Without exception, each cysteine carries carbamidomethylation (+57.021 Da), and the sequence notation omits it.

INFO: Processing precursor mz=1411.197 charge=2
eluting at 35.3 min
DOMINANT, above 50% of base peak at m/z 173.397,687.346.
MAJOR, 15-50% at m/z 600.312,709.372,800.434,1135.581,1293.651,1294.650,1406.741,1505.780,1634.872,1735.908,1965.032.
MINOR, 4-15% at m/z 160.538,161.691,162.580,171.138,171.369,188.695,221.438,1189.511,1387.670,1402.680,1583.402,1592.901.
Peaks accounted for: [(600.312, "y5"), (687.346, "y6"), (800.434, "y7"), (1135.581, "y10"), (1293.651, "y12"), (1406.741, "y13"), (1402.680, "p-NH3²⁺")]
Candidates:
1. AVTNDEDLTQTGAVLGTATYISPEQAR | fairly confident, 90%
Modifications: none | Molecular formula: C119H193N33O46 | Monoisotopic mass: 2820.3777 Da | Intensity explained: 34% | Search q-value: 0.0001 | Protein match: non-specific serine/threonine protein kinase (pknB1, A0A0D8FTE6) | Protein positions: 161-187 | Taxon: Ferrimicrobium acidiphilum | Residues whose order the peaks leave open: A1-V14, G16-T17, A18-Y20, P23-R27

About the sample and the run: Species sampled: Ferrimicrobium acidiphilum DSM 19497. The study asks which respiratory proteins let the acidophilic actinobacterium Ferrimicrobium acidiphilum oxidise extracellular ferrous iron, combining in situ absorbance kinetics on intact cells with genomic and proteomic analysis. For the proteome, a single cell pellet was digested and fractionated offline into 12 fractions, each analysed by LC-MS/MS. The sample: run type: fraction series; strain: DSM 19497; material: cells; fraction: basic reverse phase fraction 08. Proteins were subjected to digestion with trypsin. Tandem mass spectra were obtained on Orbitrap Fusion by means of HCD fragmentation.